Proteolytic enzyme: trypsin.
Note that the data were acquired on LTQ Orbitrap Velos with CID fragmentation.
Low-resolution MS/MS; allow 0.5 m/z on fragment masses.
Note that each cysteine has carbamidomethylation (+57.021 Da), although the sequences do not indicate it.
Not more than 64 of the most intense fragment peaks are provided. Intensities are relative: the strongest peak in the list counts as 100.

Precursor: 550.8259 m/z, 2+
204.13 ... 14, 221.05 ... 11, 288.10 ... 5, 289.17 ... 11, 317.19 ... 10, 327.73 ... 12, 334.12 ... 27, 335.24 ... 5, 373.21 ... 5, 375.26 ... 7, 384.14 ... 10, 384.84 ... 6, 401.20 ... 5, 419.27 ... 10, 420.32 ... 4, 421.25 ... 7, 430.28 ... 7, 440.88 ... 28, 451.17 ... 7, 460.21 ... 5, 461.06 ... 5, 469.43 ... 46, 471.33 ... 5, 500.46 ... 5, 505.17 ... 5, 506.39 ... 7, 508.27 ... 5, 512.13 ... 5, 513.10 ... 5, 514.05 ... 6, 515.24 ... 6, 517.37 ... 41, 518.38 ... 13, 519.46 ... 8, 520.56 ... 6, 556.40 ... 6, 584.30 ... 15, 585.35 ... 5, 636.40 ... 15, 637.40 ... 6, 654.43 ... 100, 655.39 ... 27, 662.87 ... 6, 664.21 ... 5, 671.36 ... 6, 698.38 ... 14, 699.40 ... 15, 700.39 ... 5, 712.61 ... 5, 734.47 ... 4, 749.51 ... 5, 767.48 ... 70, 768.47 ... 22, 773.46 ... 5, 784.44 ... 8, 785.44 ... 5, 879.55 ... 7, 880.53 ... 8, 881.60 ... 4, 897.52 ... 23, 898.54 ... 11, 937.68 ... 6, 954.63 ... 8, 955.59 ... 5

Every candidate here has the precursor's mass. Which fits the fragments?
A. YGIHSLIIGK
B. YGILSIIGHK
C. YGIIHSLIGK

C, sequence YGIIHSLIGK. The counts of b and y ions that match are 16 for A, 11 for B and 19 for C.

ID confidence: 99%
Annotation:
- 204.13: y2
- 221.05: b2
- 317.19: y3
- 327.73: y6++
- 334.12: b3
- 384.14: y7++
- 419.27: a4
- 430.28: y4
- 440.88: y8++
- 469.43: y9++
- 517.37: y5
- 518.38: y5 iso1
- 584.30: b5
- 585.35: b5 iso1
- 636.40: y6-H2O
- 654.43: y6
- 655.39: y6 iso1
- 671.36: b6
- 749.51: y7-H2O
- 767.48: y7
- 768.47: y7 iso1
- 784.44: b7
- 785.44: b7 iso1
- 879.55: b8-H2O
- 880.53: y8
- 881.60: y8 iso1
- 897.52: b8
- 898.54: b8 iso1
- 954.63: b9
- 955.59: b9 iso1